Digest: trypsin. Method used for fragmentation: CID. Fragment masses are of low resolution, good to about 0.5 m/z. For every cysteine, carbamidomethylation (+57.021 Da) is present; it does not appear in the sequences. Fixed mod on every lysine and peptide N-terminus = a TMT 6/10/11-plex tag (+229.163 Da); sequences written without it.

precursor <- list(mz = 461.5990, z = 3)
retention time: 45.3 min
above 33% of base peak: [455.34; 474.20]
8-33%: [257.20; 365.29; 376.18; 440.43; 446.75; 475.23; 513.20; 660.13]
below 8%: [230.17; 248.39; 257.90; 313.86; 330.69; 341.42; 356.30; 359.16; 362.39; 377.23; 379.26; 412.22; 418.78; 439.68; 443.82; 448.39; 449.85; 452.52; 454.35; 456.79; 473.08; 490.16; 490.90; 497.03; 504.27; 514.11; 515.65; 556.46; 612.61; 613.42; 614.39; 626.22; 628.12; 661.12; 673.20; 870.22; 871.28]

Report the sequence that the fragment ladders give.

The precursor has m/z 461.5990 and charge 3+, which gives a neutral mass of 1381.775 Da.

y ions read from the C-terminal end; the starting point is water plus a proton (19.018):
y1 376.18: +357.16 = K(+229.16)
y2 513.20: +137.02 = H
y3 626.22: +113.02 = L/I
Gap between the last y ion and the whole peptide (MH+): 756.56 = residues not identified by this step

From the N-terminus, the b series, with one proton (1.007) as its origin:
b2 474.20: +473.19 = tentatively D + E, or F + P, or L/I + M, or M(+15.99) + P, after taking off the terminal +229.16, order unknown
b3 660.13: +185.93 = W
b5 870.22: +210.09 = tentatively L/I + P, order unknown
From the end of the b ladder to the whole peptide (MH+, less water): 494.55 = tentatively H + K(+229.16), order unknown

Given the precursor mass, the b ion at 660.13 and the y ion at 626.22 break bonds that are 97.44 apart: P

Combined: <gap 473.19>WPLHK. These steps give only the mass of each gap. Read L as L or I.

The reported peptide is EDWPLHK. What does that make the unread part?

(+229.16)-ED accounts for the 473.19 gap (calc. 473.232).
Its calculated mass is 1381.776 Da, and the precursor gives 1381.775.

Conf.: confident
Fragment ions:
y1	376.18
y2	513.20
y2^2+	257.20
y3	626.22
y4^2+	362.39
y5^2+	455.34
b2	474.20
b3	660.13
b4^2+	379.26
b5	870.22
y1 isotope	377.23
b2 isotope	475.23
y2 isotope	514.11
b3 isotope	661.12
b5 isotope	871.28